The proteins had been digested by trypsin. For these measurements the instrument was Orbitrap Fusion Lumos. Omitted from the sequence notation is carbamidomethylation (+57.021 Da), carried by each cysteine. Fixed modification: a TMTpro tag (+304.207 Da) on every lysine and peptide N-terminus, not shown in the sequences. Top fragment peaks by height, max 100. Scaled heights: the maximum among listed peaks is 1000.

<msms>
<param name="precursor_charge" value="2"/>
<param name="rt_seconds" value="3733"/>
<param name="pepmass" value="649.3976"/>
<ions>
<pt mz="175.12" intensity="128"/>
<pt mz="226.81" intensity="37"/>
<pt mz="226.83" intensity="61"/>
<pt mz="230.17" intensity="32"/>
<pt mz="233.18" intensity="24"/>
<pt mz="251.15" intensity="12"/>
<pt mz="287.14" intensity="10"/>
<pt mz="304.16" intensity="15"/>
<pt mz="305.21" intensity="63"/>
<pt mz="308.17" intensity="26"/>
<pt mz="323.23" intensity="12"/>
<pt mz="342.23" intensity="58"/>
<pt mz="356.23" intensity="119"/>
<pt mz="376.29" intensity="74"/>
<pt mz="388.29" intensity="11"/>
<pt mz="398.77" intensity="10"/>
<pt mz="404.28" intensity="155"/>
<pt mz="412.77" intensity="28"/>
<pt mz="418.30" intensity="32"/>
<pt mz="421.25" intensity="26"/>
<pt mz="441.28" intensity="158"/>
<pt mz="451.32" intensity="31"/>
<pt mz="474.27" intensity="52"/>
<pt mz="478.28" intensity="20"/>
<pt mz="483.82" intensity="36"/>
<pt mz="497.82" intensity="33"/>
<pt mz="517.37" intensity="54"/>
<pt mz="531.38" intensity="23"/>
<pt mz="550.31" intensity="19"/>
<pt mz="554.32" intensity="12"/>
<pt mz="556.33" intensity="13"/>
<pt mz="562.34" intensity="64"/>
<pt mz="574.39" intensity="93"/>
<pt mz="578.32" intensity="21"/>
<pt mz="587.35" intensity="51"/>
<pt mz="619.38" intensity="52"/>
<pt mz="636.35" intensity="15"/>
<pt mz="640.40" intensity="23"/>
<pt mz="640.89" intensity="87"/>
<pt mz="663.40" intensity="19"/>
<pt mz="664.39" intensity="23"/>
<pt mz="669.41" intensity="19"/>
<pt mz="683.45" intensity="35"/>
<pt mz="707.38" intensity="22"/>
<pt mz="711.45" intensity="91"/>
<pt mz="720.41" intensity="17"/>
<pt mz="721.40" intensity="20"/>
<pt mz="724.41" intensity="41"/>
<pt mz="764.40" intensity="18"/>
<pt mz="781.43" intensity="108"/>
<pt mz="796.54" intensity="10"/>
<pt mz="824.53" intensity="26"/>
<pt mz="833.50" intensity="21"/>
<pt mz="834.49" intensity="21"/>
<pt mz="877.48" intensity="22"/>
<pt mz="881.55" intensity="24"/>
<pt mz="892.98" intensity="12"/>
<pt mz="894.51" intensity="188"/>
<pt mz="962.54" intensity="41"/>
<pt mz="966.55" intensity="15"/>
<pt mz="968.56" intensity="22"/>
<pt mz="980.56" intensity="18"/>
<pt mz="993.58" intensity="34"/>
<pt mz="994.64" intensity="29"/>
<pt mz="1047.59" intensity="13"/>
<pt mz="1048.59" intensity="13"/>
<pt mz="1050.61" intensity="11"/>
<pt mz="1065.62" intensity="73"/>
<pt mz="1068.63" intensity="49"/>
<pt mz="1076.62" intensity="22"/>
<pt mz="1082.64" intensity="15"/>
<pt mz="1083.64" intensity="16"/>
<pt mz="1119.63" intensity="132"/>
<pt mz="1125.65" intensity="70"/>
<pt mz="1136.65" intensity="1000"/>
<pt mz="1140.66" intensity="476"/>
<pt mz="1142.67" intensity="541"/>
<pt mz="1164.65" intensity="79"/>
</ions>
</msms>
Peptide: VLGHLGLER, confident, 99%
Modified residues: only the fixed ones; Elemental formula: C52[13C]7H101N15[15N]2O15; Calculated mass: 1296.7839 Da; Precursor mass error: -2.5 ppm; Bonds covered: 8 of 8; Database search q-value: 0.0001; Stretches of unproven order: none
Interpreted peaks: 175.12 y1; 287.14 y2-17; 304.16 y2; 305.21 intact tag; 308.17 int LGH; 356.23 b4^2; 376.29 a1; 404.28 b1; 412.77 b5^2; 421.25 int LGHL; 441.28 b6^2; 474.27 y4; 497.82 b7^2; 517.37 b2; 562.34 b8^2; 574.39 b3; 587.35 y5; 640.40 p-18^2; 640.89 p-17^2; 683.45 a4; 707.38 y6-17; 711.45 b4; 724.41 y6; 764.40 y7-17; 781.43 y7; 796.54 a5; 824.53 b5; 877.48 y8-17; 881.55 b6; 894.51 y8; 994.64 b7